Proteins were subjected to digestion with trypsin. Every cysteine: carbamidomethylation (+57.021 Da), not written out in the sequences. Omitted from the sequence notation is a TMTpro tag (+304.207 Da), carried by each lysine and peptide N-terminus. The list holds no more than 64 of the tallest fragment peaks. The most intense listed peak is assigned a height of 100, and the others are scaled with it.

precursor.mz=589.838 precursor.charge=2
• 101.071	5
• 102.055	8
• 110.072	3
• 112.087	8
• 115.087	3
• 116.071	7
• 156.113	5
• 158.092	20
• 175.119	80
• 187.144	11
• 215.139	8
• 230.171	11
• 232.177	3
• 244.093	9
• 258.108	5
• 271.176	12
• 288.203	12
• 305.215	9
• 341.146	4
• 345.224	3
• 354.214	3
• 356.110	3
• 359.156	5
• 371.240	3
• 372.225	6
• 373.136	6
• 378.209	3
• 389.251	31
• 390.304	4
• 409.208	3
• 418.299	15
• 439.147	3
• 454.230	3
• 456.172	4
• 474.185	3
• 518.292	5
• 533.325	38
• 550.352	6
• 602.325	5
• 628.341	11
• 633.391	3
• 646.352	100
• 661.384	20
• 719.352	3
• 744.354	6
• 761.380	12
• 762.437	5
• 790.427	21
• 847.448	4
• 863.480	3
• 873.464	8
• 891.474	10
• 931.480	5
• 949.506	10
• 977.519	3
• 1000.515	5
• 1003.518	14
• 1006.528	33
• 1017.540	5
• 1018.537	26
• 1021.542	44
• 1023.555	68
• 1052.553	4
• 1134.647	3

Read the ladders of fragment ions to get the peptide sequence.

Since the precursor at m/z 589.838 has charge 2+, its neutral mass is 1177.661 Da.

Beginning at water plus a proton (19.018), read the y ions from the C-terminus:
y1 175.119: +156.101 = R
y2 288.203: +113.084 = L/I
y3 389.251: +101.048 = T
y4 518.292: +129.041 = E
y5 646.352: +128.060 = Q
y6 761.380: +115.028 = D
Step from the final y ion to the whole peptide (MH+): 417.29 = L/I with the terminal +304.21

b series, read from the N-terminus, beginning at a proton (1.007):
b1 418.299: +417.292 = L/I with the terminal +304.21
b2 533.325: +115.026 = D
b3 661.384: +128.059 = Q
b4 790.427: +129.043 = E
b5 891.474: +101.047 = T
Remaining mass between the last b ion and MH+ - H2O: 269.18 = maybe L/I + R; order not shown

The sequence assigned to this spectrum is LDQETLR, and its computed mass is 1177.663 Da. The masses do not tell L from I, so that choice is not read from the ladders.

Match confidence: 99%
Matched peaks:
175.119 y1+
288.203 y2+
389.251 y3+
518.292 y4+
646.352 y5+
761.380 y6+
418.299 b1+
533.325 b2+
661.384 b3+
790.427 b4+
891.474 b5+
158.092 y1-NH3+
271.176 y2-NH3+
371.240 y3-H2O+
372.225 y3-NH3+
628.341 y5-H2O+
744.354 y6-NH3+
873.464 b5-H2O+
390.304 a1+
633.391 a3+
762.437 a4+
863.480 a5+
187.144 int. TL-CO
215.139 int. TL
244.093 int. DQ
258.108 int. QE
341.146 int. QET-H2O
359.156 int. QET
373.136 int. DQE
474.185 int. DQET
101.071 immonium Q
102.055 immonium E
112.087 immonium R-NH3
305.215 tag ion